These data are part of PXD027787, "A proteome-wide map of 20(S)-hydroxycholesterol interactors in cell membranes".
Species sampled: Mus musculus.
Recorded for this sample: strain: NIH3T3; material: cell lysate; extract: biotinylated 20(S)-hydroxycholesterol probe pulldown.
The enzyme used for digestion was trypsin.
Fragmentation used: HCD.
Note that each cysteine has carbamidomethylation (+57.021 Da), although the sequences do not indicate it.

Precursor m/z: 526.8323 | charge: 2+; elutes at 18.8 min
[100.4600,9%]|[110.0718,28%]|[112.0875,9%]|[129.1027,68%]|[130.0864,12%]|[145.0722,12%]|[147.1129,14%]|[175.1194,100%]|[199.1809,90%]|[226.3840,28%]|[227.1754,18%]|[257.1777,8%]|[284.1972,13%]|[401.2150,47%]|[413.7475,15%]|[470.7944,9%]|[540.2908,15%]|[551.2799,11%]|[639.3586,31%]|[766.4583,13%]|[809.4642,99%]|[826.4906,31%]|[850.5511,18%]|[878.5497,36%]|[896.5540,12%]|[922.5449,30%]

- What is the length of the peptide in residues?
  9 residues in total.

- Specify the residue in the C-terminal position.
  Arginine, symbol R.

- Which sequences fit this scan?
  LLGLVRPER
Certainty: 95%

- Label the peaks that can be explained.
  R-NH3 immonium	112.0875
y1	175.1194
a2	199.1809
b2	227.1754
b3	284.1972
y3	401.2150
y7²⁺	413.7475
y4-NH3	540.2908
y5-NH3	639.3586
y7-NH3	809.4642
y7	826.4906
a8	850.5511
b8	878.5497
y8-NH3	922.5449

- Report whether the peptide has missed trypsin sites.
  There are none.

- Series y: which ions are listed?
  y1, y3 and y7.

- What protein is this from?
  ATP-binding cassette sub-family B member 10, mitochondrial (Abcb10, Q9JI39), residues 125 to 133.

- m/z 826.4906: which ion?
  The signal at m/z 826.4906 corresponds to y7, namely the last 7 residues (GLVRPER), charge 1+.